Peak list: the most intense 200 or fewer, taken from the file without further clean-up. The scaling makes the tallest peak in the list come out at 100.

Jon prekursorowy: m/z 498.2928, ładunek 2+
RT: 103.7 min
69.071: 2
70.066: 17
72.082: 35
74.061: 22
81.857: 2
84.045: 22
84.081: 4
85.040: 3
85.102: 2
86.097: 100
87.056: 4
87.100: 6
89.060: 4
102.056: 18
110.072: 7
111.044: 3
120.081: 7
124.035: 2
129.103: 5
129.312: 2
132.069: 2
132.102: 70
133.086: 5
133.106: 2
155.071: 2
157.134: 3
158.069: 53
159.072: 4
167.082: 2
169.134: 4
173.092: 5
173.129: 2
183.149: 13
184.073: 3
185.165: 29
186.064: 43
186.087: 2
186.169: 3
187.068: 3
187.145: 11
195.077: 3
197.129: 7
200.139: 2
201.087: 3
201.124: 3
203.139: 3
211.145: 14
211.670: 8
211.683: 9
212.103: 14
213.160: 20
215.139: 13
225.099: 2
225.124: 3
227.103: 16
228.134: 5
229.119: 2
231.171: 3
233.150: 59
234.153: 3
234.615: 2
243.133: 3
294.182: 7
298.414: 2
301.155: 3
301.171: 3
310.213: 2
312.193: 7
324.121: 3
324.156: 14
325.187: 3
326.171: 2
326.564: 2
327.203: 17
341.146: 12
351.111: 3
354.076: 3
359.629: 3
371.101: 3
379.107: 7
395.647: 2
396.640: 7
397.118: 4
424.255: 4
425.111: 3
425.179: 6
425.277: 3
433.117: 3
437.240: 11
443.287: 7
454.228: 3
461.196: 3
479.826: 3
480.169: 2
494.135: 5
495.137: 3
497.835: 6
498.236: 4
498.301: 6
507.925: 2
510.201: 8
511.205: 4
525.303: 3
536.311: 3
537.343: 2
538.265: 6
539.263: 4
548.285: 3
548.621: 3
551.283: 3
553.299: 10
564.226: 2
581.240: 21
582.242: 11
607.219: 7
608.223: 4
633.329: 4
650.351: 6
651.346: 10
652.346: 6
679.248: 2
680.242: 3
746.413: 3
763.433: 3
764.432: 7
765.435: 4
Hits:
* VINPEPITL	0.99
PTMs: none
Chemical formula: C46H78N10O14
Error: +1.2 ppm
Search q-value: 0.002
Protein: Protein TASOR 2 (TASOR2, Q5VWN6)
Neutral mass: 994.571 Da
Residues the ladder does not order: V1-I2
Interpreted peaks: [(132.102, "y1"), (233.150, "y2"), (443.287, "y4"), (213.160, "b2"), (327.203, "b3"), (424.255, "b4"), (553.299, "b5"), (650.351, "b6"), (763.433, "b7"), (215.139, "y2-18"), (425.277, "y4-18"), (633.329, "b6-17"), (746.413, "b7-17"), (185.165, "a2"), (525.303, "a5"), (183.149, "PI-28 internal"), (200.139, "IN-28 internal"), (211.145, "PI internal"), (212.103, "NP internal"), (227.103, "PE internal"), (228.134, "IN internal"), (294.182, "PIT-18 internal"), (312.193, "PIT internal"), (324.156, "PEP internal"), (325.187, "INP internal"), (341.146, "NPE internal"), (437.240, "PEPI internal"), (454.228, "INPE internal"), (70.066, "Imm-P"), (72.082, "Imm-V"), (74.061, "Imm-T"), (84.045, "Imm-E-18"), (86.097, "Imm-L/I"), (87.056, "Imm-N"), (102.056, "Imm-E"), (87.100, "Imm-L/I M+1"), (133.106, "y1 M+1"), (186.169, "a2 M+1"), (234.153, "y2 M+1")]

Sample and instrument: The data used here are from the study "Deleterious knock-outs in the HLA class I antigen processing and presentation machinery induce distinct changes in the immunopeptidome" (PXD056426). The origin of the sample is Homo sapiens. Conditions of this sample: strain: HAP1; material: cultured cells; extract: HLA class I immunopeptides (W6/32 immunoprecipitation). No protease step here; the peptides were measured undigested. The measurements used Q Exactive HF as the mass spectrometer and HCD for fragmentation.